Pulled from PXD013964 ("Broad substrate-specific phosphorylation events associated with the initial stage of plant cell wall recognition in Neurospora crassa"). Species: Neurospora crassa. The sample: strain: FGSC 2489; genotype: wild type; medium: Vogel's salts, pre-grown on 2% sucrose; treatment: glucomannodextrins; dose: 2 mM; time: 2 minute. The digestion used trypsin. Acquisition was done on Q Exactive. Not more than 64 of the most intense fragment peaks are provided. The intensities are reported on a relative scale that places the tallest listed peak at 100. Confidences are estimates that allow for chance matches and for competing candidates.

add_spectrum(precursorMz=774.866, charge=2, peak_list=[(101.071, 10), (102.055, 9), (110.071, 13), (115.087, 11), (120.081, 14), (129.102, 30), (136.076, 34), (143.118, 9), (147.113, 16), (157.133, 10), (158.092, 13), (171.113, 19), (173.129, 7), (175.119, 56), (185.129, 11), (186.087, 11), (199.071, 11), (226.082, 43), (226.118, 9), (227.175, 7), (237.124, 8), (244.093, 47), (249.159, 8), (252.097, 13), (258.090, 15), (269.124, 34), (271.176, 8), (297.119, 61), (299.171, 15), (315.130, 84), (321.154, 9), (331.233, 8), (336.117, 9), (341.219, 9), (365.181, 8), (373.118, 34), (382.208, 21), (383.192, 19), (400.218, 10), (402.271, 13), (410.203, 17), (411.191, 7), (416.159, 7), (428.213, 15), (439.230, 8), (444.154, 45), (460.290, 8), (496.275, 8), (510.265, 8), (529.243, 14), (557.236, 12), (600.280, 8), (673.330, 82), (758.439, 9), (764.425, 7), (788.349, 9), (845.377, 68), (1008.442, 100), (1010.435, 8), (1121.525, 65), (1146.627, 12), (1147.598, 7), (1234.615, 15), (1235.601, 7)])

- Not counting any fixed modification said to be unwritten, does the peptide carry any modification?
  No, there is none to report.

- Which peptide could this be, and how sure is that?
  ENALLYGDYATYR, confident

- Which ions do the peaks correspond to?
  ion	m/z
y1	175.119
y3	439.230
y4	510.265
y5	673.330
y7	845.377
y8	1008.442
y9	1121.525
y10	1234.615
b2	244.093
b3	315.130
b4	428.213
y1-NH3	158.092
y2-NH3	321.154
b2-H2O	226.082
b3-H2O	297.119
b4-H2O	410.203
b4-NH3	411.191
a1	102.055
a4	400.218
internal AL-CO	157.133
internal AL	185.129
internal NA	186.087
internal LL	227.175
internal NAL	299.171
internal YGD	336.117
Imm-Y	136.076

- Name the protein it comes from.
  Signal recognition particle subunit SRP68 (NCU10927, A7UWE1), residues 12 to 24.

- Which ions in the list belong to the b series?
  b2, b3 and b4.

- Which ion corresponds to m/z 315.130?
  The peak at m/z 315.130 is b3: the first 3 residues (ENA), charge 1+.

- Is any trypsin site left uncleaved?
  No.